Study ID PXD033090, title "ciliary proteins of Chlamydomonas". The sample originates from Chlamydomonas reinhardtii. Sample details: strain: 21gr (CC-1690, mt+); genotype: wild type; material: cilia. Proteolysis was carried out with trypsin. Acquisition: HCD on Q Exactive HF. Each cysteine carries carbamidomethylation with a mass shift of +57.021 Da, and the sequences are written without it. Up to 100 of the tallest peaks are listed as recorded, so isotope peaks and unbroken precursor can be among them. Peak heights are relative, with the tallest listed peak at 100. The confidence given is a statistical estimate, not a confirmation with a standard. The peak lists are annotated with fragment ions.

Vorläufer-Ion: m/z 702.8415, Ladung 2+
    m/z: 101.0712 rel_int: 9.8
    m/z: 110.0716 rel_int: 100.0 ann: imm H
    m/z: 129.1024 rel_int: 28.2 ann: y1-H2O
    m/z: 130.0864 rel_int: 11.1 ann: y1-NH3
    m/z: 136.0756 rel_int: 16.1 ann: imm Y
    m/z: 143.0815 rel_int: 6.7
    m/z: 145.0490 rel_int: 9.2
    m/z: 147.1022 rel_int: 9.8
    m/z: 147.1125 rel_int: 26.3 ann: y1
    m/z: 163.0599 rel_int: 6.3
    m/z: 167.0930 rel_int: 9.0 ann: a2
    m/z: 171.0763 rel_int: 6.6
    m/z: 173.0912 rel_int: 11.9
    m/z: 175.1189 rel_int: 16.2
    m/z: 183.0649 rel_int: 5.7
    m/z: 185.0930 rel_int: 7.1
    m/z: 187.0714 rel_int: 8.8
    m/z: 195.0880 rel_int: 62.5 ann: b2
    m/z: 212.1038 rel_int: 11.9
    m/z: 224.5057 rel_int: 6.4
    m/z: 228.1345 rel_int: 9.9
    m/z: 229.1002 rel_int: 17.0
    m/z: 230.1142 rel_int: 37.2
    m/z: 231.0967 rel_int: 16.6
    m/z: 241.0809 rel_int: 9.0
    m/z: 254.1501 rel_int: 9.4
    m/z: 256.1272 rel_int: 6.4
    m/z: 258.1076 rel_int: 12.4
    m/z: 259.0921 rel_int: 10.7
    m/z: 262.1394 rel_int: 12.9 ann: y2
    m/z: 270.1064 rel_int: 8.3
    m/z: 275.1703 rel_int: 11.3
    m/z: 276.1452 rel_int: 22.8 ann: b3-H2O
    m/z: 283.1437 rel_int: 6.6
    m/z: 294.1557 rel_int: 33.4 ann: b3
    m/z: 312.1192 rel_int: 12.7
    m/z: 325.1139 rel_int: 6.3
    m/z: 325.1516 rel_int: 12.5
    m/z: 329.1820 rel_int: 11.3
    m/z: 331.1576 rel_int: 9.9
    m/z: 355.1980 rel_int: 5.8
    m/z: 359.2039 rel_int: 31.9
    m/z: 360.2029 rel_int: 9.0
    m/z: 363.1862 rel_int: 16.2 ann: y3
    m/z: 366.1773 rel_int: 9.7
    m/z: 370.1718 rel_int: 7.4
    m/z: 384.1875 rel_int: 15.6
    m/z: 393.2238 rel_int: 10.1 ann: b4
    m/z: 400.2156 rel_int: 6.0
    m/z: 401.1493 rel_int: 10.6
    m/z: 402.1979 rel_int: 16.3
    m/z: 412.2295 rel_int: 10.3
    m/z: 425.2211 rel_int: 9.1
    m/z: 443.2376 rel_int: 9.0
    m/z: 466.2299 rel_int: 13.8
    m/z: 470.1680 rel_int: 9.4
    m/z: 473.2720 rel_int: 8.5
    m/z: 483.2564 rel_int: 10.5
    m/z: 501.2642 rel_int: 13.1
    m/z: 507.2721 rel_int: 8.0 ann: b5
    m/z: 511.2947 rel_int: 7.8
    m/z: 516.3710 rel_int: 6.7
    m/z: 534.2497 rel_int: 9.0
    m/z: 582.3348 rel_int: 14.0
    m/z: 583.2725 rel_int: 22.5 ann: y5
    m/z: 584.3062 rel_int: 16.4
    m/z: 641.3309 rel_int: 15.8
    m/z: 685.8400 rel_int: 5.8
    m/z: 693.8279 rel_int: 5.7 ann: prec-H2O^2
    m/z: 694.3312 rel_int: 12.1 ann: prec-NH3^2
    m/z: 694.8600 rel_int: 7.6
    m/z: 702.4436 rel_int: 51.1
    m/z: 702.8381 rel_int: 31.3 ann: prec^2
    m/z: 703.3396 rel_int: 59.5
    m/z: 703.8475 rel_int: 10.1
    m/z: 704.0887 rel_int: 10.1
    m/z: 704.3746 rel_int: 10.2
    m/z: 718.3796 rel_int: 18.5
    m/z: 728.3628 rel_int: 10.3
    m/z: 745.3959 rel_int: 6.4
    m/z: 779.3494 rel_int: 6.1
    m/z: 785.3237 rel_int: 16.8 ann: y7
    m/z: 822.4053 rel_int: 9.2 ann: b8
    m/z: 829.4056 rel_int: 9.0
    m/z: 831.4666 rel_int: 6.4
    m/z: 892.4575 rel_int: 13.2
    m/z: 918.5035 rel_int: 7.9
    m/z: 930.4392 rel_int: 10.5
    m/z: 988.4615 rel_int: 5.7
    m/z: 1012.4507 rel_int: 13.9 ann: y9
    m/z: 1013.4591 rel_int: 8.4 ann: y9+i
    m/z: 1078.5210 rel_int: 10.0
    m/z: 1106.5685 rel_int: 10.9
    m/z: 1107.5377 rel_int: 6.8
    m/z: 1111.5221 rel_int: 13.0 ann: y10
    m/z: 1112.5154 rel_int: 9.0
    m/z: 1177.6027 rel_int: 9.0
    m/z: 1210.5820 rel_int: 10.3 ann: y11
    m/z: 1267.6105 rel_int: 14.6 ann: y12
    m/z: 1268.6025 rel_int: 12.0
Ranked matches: {"HGVVNLSDGYTDK": 0.99}
PTMs: none
Elemental formula: C60H93N17O22
Error: +0.2 ppm
Precursor neutral mass: 1403.668 Da
Order not fixed by the main ion series: S7-D8, G9-Y10